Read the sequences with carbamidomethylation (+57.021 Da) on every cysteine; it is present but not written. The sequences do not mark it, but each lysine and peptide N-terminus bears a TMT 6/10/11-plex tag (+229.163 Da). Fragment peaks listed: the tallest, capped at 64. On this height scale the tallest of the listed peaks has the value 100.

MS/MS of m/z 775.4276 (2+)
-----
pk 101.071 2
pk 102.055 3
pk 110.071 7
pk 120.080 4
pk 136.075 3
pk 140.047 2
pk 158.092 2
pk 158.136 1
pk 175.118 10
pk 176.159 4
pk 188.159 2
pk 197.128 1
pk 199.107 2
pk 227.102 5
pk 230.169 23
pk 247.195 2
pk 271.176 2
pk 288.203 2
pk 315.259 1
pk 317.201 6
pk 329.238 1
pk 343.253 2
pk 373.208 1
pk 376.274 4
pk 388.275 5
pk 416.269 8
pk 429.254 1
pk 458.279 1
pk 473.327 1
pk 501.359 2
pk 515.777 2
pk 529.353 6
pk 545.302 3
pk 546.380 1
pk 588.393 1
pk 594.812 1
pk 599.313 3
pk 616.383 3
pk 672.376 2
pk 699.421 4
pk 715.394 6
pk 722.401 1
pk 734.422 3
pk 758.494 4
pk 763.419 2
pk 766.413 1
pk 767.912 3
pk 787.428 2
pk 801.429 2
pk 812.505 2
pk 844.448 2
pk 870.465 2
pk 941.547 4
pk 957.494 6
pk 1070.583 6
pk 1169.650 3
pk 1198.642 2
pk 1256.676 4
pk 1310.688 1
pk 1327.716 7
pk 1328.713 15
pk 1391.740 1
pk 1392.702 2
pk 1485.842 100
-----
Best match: SVISM[Oxidation]IEEQLR (prob. 0.99)
Modifications: oxidation on M5
Molecular formula: C63[13C]4H117N16[15N]O22S
Precursor error: +1.4 ppm
Intensity explained: 35%
Backbone bonds with an ion: 8 of 10
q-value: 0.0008
Source protein: SH2 domain-containing protein (NEMVEDRAFT_v1g84479, A7RK55)
Residues: 165-175
Protein's organism: Nematostella vectensis
Precursor neutral mass: 1548.841 Da
Stretches of unproven order: I6-E7, E8-Q9
Explained peaks:
m/z 101.071: imm(Q)
m/z 102.055: imm(E)
m/z 158.092: y1-NH3
m/z 175.118: y1
m/z 230.169: intact tag
m/z 271.176: y2-NH3
m/z 288.203: y2
m/z 317.201: b1
m/z 388.275: a2
m/z 416.269: b2
m/z 501.359: a3
m/z 529.353: b3
m/z 545.302: y4
m/z 588.393: a4
m/z 616.383: b4
m/z 699.421: b5-CH4SO
m/z 763.419: b5
m/z 766.413: p-H2O++
m/z 787.428: y6
m/z 812.505: b6-CH4SO
m/z 870.465: y7-CH4SO
m/z 941.547: b7-CH4SO
m/z 957.494: y8-CH4SO
m/z 1070.583: y9-CH4SO
m/z 1169.650: y10-CH4SO
m/z 1198.642: b9-CH4SO

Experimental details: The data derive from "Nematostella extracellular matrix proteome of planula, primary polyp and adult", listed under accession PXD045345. The sample under study is from Nematostella vectensis. The sample: material: decellularized mesoglea (extracellular matrix). Enzyme used for proteolysis: trypsin. Source instrument: Q Exactive.